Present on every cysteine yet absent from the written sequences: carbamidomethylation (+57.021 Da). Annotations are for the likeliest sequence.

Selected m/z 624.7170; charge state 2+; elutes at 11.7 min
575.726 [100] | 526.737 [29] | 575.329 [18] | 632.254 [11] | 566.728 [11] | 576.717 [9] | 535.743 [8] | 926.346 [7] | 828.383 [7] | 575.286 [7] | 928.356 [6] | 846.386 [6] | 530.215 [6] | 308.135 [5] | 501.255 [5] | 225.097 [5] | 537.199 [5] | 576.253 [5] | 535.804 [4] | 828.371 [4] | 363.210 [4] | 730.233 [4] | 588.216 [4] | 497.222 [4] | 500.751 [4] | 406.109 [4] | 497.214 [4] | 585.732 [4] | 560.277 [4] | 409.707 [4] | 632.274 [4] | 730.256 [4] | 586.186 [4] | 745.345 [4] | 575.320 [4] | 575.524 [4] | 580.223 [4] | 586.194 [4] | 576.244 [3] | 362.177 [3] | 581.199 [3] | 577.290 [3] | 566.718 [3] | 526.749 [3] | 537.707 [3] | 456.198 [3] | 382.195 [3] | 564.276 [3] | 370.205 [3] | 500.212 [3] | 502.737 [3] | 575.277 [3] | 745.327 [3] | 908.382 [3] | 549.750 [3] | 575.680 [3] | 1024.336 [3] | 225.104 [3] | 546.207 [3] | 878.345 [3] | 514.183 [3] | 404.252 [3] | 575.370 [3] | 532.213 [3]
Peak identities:
* 730.233 = y7
* 1024.336 = y9 +T[+79.9663]L
* 581.199 = y10^2 +H
* 225.097 = b2 +SH
* 406.109 = b3 +T[+79.9663]
* 546.207 = y6-17
* 632.254 = y7-98
* 745.345 = y8-98
* 926.346 = y9-98
* 532.213 = y10-98^2
* 308.135 = b3-98
* 588.216 = b5-98
* 575.726 = precursor-98^2
Possible identities:
* SHT[+79.9663]LS[+79.9663]GGCGGR, 98%
Modified residues: phosphorylation on T3 and phosphorylation on S5; Calculated mass: 1247.4156 Da; Error: +3.1 ppm; Bond coverage: 4 of 10; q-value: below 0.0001; Species: Homo sapiens; Order not shown by the fragments: S5-R11

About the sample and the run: Taxon: Homo sapiens. Conditions of this sample: strain: HEK293T; material: cell lysate; extract: TiO2 phosphopeptide enrichment. The protease used was trypsin.